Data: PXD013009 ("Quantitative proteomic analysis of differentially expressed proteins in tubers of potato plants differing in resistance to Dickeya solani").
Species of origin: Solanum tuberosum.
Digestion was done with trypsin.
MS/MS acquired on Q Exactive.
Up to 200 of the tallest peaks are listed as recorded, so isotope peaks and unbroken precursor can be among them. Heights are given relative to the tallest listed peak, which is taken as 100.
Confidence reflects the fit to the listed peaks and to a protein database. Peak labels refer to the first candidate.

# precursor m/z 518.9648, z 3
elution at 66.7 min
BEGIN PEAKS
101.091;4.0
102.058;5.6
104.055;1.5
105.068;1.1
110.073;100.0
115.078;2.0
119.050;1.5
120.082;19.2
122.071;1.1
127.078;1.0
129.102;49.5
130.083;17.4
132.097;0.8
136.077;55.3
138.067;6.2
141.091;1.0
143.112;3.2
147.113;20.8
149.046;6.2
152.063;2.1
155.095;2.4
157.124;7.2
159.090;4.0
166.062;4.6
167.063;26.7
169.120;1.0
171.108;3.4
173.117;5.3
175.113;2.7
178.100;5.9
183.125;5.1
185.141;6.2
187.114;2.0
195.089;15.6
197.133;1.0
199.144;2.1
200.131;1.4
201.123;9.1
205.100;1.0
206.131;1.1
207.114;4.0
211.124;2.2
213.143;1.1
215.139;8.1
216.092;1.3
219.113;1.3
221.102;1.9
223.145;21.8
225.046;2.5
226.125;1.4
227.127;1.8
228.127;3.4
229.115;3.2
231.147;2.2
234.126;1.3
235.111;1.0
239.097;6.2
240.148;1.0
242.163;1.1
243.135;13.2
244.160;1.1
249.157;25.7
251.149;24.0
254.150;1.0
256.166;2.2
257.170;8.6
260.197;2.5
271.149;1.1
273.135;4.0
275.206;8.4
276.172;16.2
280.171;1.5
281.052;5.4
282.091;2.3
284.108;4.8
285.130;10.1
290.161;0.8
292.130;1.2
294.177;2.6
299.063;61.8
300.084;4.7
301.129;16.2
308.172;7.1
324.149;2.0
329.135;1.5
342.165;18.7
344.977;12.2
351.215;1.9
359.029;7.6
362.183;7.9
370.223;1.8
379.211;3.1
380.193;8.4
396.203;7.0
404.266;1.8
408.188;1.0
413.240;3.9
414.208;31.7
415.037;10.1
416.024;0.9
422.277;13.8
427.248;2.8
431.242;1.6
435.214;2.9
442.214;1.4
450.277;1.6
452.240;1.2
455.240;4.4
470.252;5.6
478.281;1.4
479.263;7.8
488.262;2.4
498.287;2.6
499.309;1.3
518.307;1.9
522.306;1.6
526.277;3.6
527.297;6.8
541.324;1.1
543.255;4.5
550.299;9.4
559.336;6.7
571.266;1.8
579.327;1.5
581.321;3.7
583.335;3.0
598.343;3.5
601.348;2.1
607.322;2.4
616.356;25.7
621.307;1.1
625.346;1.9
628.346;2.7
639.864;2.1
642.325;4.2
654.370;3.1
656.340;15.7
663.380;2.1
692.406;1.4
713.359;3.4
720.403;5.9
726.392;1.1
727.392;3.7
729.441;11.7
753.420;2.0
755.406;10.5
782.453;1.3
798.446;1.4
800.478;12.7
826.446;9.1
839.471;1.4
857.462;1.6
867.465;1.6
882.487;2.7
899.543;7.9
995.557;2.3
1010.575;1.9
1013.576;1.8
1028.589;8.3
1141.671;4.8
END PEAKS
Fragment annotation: y1 +K (147.11) | y2 +K (275.21) | y3 +F (422.28) | y4 +H (559.34) | y4^2+ (280.17) | y5 +G (616.36) | y6 +L (729.44) | y7 +A (800.48) | y8 +V (899.54) | y8^2+ (450.28) | y9 +E (1028.59) | y10 +L (1141.67) | y11^2+ +H (639.86) | b3 +LYH (414.21) | b4 +L (527.30) | b5 +E (656.34) | b6 +V (755.41) | b7 +A (826.45) | y1-H2O (129.10) | y3-H2O (404.27) | y4-H2O (541.32) | y9-H2O (1010.58) | b3-H2O (396.20) | a2 (249.16) | a5 (628.35) | a7 (798.45) | internal-GH (195.09) | internal-LE-CO (215.14) | internal-LE (243.14) | internal-HL (251.15) | internal-YH-CO (273.14) | internal-FK (276.17) | internal-YH (301.13) | internal-LGH (308.17) | internal-HLE-H2O (362.18) | internal-ALGH (379.21) | internal-HLE (380.19) | internal-LEVA (413.24) | internal-LGHF (455.24) | internal-GHFK (470.25) | internal-HLEV (479.26) | internal-YHLE (543.26) | imm. H (110.07) | imm. F (120.08) | imm. Y (136.08)
Assignment: LYHLEVALGHFKK - very strong, 99%
Modifications: none | Molecular formula: C75H115N19O17 | Monoisotopic mass: 1553.8718 Da | Precursor error: +0.5 ppm | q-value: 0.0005